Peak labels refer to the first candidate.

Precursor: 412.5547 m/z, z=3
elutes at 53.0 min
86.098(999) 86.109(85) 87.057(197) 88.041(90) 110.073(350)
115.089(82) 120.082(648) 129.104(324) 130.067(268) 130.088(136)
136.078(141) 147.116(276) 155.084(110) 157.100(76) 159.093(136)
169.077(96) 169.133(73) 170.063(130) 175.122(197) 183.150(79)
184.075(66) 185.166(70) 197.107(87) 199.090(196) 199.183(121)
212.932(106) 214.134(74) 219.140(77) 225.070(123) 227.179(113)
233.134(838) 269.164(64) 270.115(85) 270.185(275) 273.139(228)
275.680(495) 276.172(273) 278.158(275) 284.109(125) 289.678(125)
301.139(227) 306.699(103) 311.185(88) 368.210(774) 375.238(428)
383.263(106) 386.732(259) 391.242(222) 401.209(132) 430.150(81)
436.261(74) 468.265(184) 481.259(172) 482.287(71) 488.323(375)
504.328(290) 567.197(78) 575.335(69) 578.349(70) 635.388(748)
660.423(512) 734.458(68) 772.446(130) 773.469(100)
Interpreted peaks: 86.098 imm. L/I; 635.388 y5; 120.082 imm. F; 375.238 y3; 488.323 y4; 110.073 imm. H; 276.172 y2; 386.732 y6 2+; 273.139 a2; 175.122 y1; 87.057 a1; 468.265 y7 2+; 136.078 imm. Y; 159.093 imm. W; 772.446 y6; 284.109 b2-NH3
Potential peptides:
1. NWYHFLVTR	0.99
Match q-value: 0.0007
Measured neutral mass: 1234.642 Da
Peptide ends: one end was not made by the enzyme
Stretches of unproven order: N1-W2

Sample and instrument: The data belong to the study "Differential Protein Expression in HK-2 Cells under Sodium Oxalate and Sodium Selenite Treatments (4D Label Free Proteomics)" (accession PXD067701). The specimen is from Homo sapiens. Sample conditions: strain: HK-2; material: cells. Digest: trypsin. For these measurements the instrument was Q Exactive and fragmentation was done by HCD.